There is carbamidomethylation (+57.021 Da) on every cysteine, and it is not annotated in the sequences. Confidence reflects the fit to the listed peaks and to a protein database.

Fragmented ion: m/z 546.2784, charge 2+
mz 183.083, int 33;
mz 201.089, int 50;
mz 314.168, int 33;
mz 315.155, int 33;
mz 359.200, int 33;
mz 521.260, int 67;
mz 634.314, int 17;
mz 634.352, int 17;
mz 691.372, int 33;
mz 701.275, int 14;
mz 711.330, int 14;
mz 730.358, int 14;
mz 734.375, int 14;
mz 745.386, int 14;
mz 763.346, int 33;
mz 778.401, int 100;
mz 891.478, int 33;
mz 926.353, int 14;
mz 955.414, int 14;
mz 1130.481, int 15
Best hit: EAISGITADSK (confidence 0.90)
PTMs: none
Mass error: -7.7 ppm
Backbone bonds with an ion: 5 of 10
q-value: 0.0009
Measured neutral mass: 1090.542 Da
Identified fragments: 778.401 (y8), 521.260 (y5), 201.089 (b2), 314.168 (b3), 691.372 (y7), 891.478 (y9), 634.352 (y6)

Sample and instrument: Taxon: Cicer arietinum. Recorded for this sample: material: seed; extract: TiO2 phosphopeptide enrichment. Proteins were subjected to digestion with trypsin. Recorded on TripleTOF 6600.